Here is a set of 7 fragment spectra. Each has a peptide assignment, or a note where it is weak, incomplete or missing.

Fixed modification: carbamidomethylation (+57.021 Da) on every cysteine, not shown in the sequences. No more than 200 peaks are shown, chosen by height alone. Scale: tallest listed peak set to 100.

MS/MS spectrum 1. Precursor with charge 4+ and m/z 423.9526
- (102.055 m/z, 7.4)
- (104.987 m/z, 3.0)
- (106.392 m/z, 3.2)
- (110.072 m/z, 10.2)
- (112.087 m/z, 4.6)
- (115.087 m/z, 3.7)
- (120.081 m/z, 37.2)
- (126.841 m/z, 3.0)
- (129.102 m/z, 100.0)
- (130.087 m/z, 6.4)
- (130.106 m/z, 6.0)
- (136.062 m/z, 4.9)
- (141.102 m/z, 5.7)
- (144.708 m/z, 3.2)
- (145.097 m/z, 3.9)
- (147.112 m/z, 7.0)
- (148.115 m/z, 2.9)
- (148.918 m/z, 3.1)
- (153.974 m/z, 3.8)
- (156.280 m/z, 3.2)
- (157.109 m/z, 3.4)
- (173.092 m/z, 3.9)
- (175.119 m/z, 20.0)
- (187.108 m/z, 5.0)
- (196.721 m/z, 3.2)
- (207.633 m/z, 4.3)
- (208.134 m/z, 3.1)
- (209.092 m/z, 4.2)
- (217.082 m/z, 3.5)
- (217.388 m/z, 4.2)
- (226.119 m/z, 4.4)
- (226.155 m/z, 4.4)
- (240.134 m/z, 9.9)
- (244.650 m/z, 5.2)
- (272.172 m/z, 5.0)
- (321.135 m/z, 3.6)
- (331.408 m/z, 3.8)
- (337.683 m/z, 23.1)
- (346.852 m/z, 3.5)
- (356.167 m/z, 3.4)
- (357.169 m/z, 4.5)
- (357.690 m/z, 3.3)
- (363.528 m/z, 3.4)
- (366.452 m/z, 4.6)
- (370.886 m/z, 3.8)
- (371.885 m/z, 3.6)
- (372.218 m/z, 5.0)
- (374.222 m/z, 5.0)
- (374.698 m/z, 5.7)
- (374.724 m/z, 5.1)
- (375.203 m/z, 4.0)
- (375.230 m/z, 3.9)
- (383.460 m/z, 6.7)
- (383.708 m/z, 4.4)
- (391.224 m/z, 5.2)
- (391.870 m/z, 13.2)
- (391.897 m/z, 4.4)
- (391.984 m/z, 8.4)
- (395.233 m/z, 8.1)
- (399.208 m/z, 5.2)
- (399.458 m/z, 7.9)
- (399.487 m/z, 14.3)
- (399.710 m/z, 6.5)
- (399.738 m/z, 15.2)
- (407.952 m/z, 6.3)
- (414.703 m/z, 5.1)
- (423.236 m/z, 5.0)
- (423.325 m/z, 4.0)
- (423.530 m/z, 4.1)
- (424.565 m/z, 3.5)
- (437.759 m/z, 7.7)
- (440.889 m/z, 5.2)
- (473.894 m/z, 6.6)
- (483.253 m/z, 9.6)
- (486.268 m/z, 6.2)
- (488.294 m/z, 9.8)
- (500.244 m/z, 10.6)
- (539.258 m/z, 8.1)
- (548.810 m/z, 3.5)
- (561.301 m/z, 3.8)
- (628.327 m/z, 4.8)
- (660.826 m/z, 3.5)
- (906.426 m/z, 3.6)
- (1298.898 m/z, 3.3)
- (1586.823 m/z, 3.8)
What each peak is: no assignments
Shortlist: not identified

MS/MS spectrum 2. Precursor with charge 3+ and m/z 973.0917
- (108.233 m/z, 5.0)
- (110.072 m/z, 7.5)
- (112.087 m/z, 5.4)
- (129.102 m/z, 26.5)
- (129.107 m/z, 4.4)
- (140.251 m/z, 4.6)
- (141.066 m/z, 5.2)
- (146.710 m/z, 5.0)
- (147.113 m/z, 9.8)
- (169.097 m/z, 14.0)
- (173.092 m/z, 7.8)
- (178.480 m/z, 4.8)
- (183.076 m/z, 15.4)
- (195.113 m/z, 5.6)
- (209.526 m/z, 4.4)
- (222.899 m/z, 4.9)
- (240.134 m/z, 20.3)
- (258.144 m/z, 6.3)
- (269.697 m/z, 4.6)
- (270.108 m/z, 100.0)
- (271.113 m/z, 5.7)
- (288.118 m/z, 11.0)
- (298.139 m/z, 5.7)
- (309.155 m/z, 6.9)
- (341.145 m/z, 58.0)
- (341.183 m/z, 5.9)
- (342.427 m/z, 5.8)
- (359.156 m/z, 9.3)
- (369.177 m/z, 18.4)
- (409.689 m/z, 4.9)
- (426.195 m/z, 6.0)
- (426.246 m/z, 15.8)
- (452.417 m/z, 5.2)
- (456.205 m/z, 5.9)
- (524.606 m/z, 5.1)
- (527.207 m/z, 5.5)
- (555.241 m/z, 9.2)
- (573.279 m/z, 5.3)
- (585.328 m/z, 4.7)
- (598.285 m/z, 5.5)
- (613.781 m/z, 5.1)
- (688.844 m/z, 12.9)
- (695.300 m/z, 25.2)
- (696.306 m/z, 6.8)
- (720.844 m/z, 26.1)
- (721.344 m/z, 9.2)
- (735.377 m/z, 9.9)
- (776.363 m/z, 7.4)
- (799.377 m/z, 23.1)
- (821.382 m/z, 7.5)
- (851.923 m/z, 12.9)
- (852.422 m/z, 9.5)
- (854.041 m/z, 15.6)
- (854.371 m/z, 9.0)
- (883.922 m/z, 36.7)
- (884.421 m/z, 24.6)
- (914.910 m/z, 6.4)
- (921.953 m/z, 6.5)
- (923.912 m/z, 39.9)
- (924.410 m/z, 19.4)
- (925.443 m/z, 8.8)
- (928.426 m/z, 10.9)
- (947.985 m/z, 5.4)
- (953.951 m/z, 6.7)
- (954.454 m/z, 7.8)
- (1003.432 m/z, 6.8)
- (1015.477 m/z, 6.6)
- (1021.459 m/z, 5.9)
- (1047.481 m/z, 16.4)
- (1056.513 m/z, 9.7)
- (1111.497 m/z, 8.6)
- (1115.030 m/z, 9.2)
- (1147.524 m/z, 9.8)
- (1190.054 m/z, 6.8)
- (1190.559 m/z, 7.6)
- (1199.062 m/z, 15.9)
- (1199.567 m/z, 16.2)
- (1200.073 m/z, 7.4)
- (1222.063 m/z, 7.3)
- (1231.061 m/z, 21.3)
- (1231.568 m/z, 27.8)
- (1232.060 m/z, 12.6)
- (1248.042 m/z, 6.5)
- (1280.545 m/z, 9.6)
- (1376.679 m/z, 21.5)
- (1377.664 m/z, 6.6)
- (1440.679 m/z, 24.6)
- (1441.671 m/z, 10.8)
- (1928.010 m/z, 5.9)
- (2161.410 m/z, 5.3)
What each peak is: no assignments
Shortlist: unknown

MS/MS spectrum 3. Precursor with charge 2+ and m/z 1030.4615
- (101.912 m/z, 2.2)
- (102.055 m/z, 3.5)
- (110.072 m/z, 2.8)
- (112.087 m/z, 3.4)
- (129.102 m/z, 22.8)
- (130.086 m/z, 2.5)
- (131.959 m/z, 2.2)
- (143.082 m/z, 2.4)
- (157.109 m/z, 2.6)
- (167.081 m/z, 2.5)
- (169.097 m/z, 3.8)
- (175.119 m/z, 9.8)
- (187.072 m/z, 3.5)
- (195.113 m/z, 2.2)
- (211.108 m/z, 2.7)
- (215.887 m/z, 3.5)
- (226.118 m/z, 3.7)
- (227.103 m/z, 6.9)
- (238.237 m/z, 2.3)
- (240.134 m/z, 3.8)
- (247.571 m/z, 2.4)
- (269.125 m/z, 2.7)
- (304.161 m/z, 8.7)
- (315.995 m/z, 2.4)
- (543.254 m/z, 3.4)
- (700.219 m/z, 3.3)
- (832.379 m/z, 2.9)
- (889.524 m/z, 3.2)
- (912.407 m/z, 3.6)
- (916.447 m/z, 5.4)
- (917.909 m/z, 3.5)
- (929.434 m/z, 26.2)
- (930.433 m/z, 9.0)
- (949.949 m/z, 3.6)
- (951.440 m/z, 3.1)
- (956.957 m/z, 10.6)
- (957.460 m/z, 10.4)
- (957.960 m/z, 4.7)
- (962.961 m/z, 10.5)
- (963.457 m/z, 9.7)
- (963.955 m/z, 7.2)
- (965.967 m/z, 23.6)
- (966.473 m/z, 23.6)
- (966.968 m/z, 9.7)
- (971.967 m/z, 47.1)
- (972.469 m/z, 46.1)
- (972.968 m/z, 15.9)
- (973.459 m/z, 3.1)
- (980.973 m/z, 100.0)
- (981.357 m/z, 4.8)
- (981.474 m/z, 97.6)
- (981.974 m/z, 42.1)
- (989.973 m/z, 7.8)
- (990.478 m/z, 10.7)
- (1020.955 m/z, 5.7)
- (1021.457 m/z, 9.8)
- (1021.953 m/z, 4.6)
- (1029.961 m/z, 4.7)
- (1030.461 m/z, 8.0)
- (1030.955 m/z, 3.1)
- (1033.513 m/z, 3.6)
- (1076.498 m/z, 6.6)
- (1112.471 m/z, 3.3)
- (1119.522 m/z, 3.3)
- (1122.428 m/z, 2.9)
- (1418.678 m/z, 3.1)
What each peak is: no assignments
Shortlist: unidentified

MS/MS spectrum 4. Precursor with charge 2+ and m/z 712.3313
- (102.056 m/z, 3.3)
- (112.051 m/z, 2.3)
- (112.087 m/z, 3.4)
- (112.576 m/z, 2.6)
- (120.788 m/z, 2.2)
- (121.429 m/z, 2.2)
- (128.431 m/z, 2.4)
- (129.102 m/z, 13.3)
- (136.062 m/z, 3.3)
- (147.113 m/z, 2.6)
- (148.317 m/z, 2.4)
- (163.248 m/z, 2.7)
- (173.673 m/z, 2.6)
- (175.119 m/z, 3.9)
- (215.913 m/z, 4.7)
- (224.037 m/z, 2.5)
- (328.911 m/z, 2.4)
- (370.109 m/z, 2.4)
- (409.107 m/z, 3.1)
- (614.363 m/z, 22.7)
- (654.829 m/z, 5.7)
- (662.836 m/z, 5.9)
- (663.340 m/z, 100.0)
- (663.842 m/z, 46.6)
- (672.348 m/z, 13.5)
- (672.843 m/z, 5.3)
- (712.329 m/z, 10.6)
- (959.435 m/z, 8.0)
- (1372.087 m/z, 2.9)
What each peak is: no assignments
Shortlist: none found

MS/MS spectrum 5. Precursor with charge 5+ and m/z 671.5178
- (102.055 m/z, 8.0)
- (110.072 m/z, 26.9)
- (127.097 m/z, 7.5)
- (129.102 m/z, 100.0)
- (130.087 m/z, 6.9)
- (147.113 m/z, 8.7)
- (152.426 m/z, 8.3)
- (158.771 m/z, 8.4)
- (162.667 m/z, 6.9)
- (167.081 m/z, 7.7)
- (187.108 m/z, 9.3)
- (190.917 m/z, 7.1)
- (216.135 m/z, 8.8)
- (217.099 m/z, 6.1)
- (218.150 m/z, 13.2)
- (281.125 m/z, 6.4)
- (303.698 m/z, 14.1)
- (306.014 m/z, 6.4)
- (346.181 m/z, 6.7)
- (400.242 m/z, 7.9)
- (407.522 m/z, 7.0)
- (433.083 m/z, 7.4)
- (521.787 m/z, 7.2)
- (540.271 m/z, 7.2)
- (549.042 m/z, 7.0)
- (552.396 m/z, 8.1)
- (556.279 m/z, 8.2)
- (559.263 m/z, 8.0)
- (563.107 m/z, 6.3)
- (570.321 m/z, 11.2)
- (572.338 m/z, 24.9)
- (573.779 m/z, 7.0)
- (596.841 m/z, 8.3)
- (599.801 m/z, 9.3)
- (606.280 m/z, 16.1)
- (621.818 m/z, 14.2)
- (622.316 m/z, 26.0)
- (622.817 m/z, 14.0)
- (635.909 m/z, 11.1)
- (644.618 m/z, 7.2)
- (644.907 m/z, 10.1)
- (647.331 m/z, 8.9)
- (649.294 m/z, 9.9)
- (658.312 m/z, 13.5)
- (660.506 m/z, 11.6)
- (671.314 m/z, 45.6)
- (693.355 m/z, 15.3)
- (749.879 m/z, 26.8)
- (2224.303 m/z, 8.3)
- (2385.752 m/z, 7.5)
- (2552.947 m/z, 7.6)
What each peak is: no assignments
Shortlist: no peptide assigned

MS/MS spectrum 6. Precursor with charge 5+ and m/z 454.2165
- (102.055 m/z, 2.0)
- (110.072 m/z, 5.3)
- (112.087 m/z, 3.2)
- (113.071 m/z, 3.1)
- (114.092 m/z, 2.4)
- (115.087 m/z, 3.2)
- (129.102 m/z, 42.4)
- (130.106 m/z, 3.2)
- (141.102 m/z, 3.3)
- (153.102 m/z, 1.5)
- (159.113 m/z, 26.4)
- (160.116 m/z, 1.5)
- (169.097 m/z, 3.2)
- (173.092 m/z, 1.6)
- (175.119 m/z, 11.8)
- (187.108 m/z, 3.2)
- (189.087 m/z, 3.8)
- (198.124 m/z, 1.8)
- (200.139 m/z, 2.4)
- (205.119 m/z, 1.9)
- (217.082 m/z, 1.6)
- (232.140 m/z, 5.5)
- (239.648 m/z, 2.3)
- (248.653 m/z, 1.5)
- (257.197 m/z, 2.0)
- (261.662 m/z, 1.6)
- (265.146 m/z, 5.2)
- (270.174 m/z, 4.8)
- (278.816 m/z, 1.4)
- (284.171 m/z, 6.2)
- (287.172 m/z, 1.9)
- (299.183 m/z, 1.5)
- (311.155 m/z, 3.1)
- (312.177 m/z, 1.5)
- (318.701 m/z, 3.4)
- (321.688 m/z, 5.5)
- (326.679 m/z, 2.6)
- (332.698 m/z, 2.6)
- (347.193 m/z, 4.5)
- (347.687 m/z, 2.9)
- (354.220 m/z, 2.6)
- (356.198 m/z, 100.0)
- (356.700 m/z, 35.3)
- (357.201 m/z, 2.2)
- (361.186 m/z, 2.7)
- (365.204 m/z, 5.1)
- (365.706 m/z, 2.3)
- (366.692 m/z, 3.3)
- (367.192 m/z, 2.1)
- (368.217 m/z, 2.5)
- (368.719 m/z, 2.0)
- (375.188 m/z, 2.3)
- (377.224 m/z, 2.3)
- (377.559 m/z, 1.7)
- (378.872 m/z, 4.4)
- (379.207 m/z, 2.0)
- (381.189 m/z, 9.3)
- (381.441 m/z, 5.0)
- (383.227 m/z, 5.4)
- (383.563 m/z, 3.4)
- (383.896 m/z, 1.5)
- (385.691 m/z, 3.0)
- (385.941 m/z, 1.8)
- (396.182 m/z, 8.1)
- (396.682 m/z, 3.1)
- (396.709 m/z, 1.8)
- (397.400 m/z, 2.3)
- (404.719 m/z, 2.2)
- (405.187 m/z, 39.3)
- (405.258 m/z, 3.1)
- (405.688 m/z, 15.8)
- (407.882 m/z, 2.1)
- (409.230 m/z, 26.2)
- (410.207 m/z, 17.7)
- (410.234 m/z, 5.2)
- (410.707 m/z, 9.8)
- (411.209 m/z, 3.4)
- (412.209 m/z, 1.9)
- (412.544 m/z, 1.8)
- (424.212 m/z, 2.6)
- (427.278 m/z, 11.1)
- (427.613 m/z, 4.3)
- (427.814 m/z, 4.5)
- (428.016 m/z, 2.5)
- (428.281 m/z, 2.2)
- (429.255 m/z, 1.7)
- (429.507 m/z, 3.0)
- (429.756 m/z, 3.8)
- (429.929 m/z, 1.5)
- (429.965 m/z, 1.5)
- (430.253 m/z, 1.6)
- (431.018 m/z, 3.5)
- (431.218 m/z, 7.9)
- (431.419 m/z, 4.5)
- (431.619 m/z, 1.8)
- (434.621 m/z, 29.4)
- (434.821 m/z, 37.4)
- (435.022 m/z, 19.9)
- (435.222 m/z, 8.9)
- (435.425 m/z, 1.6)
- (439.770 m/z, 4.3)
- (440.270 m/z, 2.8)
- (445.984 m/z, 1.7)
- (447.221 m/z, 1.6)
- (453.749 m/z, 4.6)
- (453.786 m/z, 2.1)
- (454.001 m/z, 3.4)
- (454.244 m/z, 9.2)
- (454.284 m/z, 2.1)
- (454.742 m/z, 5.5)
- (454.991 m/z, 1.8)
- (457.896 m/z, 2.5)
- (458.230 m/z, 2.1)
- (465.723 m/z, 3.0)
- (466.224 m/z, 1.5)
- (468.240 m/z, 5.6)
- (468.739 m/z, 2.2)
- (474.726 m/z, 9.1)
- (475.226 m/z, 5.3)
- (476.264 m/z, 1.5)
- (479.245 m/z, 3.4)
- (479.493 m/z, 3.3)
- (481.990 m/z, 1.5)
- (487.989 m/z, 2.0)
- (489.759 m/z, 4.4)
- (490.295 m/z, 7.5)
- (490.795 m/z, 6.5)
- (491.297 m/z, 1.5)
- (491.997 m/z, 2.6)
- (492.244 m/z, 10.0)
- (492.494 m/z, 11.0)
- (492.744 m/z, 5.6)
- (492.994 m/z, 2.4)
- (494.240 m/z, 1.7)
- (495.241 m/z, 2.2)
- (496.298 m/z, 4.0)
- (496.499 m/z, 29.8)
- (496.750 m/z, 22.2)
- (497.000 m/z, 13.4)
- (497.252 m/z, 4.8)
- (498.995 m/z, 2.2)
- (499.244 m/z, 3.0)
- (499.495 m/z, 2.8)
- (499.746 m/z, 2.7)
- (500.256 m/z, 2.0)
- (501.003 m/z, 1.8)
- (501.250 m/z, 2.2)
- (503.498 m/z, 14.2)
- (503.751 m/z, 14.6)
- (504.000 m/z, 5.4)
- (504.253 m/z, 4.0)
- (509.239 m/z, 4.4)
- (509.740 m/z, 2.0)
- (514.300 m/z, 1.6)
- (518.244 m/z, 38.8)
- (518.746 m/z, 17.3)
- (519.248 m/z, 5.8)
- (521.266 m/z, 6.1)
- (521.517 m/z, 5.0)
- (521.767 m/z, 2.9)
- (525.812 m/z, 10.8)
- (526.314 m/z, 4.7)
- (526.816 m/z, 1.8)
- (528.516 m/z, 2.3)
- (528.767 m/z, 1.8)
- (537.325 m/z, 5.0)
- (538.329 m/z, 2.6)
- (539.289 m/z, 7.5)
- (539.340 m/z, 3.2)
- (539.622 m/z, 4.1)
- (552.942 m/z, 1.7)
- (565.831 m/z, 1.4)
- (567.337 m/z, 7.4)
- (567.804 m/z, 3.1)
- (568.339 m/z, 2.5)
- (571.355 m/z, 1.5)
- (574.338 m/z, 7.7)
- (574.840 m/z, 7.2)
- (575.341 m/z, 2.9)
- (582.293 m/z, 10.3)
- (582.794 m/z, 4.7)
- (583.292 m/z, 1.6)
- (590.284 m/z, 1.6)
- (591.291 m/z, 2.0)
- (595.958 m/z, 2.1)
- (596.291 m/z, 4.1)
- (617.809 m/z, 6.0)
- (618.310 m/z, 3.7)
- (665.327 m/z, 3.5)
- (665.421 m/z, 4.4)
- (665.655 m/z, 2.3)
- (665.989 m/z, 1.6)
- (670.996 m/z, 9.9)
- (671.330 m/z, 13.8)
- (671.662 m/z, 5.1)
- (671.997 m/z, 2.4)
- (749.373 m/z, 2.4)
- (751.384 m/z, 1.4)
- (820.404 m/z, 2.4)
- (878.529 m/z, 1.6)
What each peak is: no assignments
Shortlist: no peptide assigned

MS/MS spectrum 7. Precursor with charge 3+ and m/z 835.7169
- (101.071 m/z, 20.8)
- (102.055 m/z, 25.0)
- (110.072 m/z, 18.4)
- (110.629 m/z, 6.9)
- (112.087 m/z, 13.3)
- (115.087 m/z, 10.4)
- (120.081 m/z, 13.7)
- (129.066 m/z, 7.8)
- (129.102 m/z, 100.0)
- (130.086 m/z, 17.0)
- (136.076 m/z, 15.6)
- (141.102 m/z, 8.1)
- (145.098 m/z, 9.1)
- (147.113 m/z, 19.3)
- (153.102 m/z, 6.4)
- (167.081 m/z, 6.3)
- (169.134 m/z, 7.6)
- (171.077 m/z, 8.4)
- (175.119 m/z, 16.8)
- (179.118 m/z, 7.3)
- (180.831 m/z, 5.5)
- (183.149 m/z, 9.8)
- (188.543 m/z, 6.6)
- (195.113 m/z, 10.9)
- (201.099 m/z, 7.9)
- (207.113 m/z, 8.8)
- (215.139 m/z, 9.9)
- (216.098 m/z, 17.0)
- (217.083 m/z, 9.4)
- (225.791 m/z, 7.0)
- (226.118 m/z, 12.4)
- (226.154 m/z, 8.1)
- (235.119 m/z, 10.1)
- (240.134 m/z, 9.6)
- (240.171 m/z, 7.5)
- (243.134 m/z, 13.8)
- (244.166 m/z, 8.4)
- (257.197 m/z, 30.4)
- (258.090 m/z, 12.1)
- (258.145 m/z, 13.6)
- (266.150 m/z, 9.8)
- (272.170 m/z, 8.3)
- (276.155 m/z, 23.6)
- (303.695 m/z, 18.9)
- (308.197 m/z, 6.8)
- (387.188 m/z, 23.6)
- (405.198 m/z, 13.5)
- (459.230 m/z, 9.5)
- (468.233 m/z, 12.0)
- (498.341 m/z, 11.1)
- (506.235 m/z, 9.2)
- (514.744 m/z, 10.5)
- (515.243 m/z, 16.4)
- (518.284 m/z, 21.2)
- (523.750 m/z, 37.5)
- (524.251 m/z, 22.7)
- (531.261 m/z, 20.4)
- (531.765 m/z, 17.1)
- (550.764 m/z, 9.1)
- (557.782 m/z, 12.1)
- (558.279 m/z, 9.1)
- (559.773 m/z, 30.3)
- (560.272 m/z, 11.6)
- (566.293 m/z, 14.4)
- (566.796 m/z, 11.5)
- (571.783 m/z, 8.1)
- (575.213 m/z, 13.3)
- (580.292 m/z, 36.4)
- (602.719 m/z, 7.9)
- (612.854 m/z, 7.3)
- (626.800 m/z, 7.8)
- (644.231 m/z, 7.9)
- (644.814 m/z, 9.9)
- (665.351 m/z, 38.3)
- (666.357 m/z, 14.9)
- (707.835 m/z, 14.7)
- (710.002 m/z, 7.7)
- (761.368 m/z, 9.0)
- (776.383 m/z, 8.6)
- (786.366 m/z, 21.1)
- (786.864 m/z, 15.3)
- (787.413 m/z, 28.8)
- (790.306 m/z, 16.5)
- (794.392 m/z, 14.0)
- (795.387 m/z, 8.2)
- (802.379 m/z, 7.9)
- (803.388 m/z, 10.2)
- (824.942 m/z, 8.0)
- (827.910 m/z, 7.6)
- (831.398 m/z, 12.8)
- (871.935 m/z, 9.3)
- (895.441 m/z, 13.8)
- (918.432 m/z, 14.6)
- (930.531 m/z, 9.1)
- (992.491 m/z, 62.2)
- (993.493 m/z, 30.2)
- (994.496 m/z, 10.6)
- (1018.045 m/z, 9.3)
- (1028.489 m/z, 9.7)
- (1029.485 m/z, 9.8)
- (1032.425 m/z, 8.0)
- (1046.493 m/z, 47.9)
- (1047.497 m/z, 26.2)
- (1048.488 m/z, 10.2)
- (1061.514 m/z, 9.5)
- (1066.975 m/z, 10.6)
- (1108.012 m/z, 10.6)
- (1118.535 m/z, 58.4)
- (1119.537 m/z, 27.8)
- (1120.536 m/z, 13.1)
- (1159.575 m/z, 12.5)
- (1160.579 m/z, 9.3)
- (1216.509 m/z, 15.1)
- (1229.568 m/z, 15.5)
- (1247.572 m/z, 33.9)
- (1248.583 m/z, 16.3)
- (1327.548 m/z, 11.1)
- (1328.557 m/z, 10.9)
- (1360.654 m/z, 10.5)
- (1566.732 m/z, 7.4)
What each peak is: no assignments
Shortlist: unassigned

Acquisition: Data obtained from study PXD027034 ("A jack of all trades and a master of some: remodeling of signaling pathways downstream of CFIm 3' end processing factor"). The biological material was derived from Homo sapiens. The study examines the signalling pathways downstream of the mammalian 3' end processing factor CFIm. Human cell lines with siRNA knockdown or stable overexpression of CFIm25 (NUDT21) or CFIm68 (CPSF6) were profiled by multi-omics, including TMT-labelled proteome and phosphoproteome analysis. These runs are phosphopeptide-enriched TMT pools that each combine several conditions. Instrument of acquisition: Q Exactive HF.